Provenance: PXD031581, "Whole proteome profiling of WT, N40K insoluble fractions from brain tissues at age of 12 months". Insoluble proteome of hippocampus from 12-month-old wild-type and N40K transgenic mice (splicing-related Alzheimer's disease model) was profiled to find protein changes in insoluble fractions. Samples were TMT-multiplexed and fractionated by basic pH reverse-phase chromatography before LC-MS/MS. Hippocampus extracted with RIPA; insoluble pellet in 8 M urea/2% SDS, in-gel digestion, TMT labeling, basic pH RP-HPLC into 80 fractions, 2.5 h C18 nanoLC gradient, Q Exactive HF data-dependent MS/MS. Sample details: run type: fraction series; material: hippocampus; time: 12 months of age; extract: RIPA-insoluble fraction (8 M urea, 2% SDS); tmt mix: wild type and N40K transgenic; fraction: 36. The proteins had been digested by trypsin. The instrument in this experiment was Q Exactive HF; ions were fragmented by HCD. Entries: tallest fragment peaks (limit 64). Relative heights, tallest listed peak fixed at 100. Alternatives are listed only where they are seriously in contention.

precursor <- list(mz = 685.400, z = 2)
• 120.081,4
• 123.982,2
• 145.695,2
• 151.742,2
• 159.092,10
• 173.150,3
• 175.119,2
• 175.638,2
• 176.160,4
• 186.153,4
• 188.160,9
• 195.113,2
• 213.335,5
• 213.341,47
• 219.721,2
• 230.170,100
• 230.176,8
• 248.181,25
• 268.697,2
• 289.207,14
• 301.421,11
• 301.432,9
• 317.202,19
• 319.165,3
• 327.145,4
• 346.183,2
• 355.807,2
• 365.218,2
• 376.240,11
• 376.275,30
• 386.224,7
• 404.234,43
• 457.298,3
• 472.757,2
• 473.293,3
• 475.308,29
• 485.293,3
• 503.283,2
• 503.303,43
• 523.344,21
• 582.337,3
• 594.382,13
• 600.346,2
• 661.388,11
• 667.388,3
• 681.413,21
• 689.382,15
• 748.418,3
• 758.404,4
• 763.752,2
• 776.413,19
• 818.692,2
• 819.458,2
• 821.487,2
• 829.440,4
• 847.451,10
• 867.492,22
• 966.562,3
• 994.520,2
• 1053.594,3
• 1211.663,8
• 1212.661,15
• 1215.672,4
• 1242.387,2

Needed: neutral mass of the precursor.
The calculation (m/z − 1.00728) × 2 returns 1368.785 Da.

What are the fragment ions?
120.081 is imm. F | 159.092 is imm. W | 230.170 is whole tag | 289.207 is a1 | 317.202 is b1 | 376.240 is a2 | 376.275 is y1 | 386.224 is b2-H2O | 404.234 is b2 | 475.308 is a3 | 485.293 is b3-H2O | 503.303 is b3 | 523.344 is y2 | 594.382 is y3 | 661.388 is a4 | 681.413 is y4 | 689.382 is b4 | 748.418 is a5 | 758.404 is b5-H2O | 776.413 is b5 | 819.458 is a6 | 829.440 is b6-H2O | 847.451 is b6 | 867.492 is y5 | 966.562 is y6 | 994.520 is b7 | 1053.594 is y7

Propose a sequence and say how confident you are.
[TMT6plex]-SSVWSAFK[TMT6plex]
Conf.: 0.99

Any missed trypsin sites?
No, none.